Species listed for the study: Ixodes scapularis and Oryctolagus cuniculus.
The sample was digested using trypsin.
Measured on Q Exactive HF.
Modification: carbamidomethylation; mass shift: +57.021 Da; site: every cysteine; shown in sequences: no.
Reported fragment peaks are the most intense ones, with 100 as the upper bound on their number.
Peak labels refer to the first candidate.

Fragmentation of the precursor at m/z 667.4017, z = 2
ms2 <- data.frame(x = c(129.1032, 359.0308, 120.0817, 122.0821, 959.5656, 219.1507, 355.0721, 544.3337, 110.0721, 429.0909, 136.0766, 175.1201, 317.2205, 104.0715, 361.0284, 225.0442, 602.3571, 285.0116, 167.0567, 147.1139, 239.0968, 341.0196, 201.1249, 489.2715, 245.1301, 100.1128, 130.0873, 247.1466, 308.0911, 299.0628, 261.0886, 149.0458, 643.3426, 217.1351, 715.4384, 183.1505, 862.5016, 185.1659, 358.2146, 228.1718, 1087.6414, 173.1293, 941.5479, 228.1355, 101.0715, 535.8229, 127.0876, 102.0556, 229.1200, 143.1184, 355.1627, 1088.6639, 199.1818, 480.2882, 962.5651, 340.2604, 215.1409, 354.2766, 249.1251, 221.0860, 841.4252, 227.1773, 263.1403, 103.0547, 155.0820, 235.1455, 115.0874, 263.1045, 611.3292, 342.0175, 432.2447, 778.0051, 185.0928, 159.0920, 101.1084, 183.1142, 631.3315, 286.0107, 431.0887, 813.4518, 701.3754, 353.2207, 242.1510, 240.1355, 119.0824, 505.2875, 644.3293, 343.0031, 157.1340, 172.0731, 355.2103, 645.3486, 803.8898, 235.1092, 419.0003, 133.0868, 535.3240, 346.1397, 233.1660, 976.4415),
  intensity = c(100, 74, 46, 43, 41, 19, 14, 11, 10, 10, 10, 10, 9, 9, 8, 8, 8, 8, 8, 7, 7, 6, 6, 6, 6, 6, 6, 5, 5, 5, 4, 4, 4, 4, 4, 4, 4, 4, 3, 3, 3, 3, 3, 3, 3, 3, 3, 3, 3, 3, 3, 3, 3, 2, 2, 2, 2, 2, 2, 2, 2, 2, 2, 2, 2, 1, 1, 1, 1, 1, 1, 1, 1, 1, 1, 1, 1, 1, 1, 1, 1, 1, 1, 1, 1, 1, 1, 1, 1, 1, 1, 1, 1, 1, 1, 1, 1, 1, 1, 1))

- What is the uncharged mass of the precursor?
  Using (m/z − 1.00728) × 2, the mass is 1332.789 Da.

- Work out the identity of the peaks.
  147.1139 y1; 317.2205 y3; 432.2447 y4; 489.2715 y5; 602.3571 y6; 715.4384 y7; 862.5016 y8; 959.5656 y9; 480.2882 y9 2+; 1087.6414 y10; 544.3337 y10 2+; 247.1466 b2; 129.1032 y1-H2O; 130.0873 y1-NH3; 941.5479 y9-H2O; 535.3240 y10-H2O 2+; 535.8229 y10-NH3 2+; 358.2146 b3-NH3; 219.1507 a2; 101.1084 imm(K); 120.0817 imm(F)

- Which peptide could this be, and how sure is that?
  FVKPFIIGDGLK
Probability: 99%

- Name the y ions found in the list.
  y1, y3, y4, y5, y6, y7, y8, y9 and y10.

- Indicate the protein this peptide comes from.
  Putative receptor mediating netrin-dependent axon guidance (A0A4D5S2C4, Ixodes scapularis), residues 1783 to 1794; number of other genes with the same peptide: 2.

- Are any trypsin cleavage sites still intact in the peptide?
  No.

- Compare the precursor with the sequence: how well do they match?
  The calculated m/z is 667.3976, so the error is +6.2 ppm.